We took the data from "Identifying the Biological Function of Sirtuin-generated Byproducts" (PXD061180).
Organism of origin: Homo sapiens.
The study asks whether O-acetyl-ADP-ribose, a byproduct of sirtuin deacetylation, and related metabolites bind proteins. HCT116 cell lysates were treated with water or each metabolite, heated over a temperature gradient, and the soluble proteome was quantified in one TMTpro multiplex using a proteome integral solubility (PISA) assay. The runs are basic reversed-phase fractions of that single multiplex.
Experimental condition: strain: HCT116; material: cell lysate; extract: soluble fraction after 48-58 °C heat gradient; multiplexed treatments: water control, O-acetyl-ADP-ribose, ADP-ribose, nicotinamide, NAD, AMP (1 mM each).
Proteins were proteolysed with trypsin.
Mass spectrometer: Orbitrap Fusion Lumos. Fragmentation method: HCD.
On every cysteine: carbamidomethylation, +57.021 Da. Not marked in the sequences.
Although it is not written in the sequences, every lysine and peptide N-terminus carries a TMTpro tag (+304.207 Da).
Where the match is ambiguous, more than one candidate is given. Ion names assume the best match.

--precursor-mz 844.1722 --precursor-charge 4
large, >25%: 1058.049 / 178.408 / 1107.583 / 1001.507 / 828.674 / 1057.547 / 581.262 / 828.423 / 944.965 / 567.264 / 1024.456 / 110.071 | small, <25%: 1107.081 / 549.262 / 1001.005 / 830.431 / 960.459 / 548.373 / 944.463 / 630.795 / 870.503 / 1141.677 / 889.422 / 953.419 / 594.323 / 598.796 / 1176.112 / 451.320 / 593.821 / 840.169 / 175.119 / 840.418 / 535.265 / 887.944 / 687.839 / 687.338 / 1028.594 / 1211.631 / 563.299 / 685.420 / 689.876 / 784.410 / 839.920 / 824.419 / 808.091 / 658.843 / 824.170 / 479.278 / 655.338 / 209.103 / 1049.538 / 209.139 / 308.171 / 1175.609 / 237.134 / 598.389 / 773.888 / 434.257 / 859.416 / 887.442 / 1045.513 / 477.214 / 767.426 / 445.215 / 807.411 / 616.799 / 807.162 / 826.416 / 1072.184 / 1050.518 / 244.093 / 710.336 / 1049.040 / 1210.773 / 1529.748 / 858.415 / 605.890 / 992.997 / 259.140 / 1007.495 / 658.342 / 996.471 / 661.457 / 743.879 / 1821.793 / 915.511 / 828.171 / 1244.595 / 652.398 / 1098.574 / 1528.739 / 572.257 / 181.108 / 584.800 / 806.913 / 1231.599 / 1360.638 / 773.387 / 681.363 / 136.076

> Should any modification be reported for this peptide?
Yes, report oxidation on M3.

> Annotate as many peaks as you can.
175.119 = y1, 870.503 = y8, 593.821 = y10(2+), 658.342 = y11(2+), 773.387 = y13(2+), 887.442 = y15(2+), 944.463 = y16(2+), 1001.005 = y17(2+), 1057.547 = y18(2+), 1107.081 = y19(2+), 1175.609 = y20(2+), 434.257 = b1, 563.299 = b2, 710.336 = b3, 953.419 = b5, 1024.456 = b6, 581.262 = b7(2+), 630.795 = b8(2+), 687.338 = b9(2+), 743.879 = b10(2+), 858.415 = b12(2+), 259.140 = y2-17, 1528.739 = y13-17, 1049.040 = y18-17(2+), 1098.574 = y19-17(2+), 889.422 = b5-64, 960.459 = b6-64, 572.257 = b7-18(2+), 828.171 = precursor-64(4+), 839.920 = precursor-17(4+), 308.171 = int AHV, 110.071 = immonium H, 594.323 = y10(2+) isotope, 687.839 = b9(2+) isotope, 773.888 = y13(2+) isotope, 840.169 = precursor-17(4+) isotope, 840.418 = precursor-17(4+) 2nd isotope, 887.944 = y15(2+) isotope, 944.965 = y16(2+) isotope, 1049.538 = y18-17(2+) isotope, 1058.049 = y18(2+) isotope, 1107.583 = y19(2+) isotope, 1176.112 = y20(2+) isotope, 1529.748 = y13-17 isotope

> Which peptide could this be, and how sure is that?
EEM[Oxidation]QDAHVILNDITEECRPPSSLITR
ID confidence: confident

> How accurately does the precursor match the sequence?
m/z (calc) = 844.1726; error = -0.5 ppm.

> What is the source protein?
Integrin-linked kinase-associated serine/threonine phosphatase 2C (ILKAP, Q9H0C8), residues 119 to 144.